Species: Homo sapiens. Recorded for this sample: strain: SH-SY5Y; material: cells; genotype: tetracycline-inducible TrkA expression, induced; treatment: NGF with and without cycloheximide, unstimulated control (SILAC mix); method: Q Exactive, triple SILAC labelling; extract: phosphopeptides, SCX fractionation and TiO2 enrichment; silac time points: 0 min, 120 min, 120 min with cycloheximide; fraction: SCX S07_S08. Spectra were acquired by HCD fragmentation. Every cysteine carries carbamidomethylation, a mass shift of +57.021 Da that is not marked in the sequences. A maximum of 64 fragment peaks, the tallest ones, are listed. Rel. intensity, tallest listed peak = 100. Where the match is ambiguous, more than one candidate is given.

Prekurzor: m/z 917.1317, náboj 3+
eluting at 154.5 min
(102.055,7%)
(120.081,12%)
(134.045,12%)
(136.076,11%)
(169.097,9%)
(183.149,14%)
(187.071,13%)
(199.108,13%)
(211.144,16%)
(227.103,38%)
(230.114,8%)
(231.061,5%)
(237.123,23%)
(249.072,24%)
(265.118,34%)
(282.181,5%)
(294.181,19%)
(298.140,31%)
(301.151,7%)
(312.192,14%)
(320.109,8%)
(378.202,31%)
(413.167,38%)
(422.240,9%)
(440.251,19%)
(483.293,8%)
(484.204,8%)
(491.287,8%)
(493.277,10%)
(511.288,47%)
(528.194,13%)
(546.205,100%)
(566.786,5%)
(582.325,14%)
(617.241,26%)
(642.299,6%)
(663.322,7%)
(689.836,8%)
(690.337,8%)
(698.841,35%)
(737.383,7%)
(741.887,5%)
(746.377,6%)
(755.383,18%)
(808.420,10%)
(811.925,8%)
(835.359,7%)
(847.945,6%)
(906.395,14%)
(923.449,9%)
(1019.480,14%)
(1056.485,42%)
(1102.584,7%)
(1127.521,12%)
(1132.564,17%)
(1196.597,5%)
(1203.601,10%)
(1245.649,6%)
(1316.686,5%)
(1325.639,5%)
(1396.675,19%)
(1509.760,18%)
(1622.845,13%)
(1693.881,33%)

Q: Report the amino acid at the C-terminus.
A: Aspartate, written D.

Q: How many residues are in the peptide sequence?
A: The peptide is 26 residues long.

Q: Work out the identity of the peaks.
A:
ion	m/z
y1	134.045
y2	249.072
y3	320.109
y5	546.205
y6	617.241
y10	1056.485
y11	1127.521
b2	265.118
b3	378.202
b4	491.287
b11	1196.597
b12	1325.639
b12 2+	663.322
b13	1396.675
b13 2+	698.841
b14	1509.760
b14 2+	755.383
b15	1622.845
b15 2+	811.925
b16	1693.881
b21 2+	1102.584
y2-H2O	231.061
y5-H2O	528.194
b13-H2O 2+	689.836
b14-H2O 2+	746.377
a2	237.123
int. AP	169.097
int. PL-CO	183.149
int. AD	187.071
int. PE-CO	199.108
int. PL	211.144
int. PE	227.103
int. TQ	230.114
int. LAP	282.181
int. PLT-H2O	294.181
int. APE	298.140
int. TQA	301.151
int. PLT	312.192
int. PEAD	413.167
int. PLTQ	440.251
int. PLTQA	511.288
imm. E	102.055
imm. Y	136.076
b13-H2O 2+ M+1	690.337

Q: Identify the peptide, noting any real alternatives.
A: TYLLGPDDHLAEALLAPLTQAPEADD, probability 0.90

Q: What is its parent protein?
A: Cerebellar degeneration-related protein 2-like (CDR2L, Q86X02), residues 262 to 287.

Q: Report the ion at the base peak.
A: The ion y5 accounts for m/z 546.205: the last 5 residues (PEADD), charge 1+.

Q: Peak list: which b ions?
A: b2, b3, b4, b11, b12, b13, b14, b15, b16 and b21.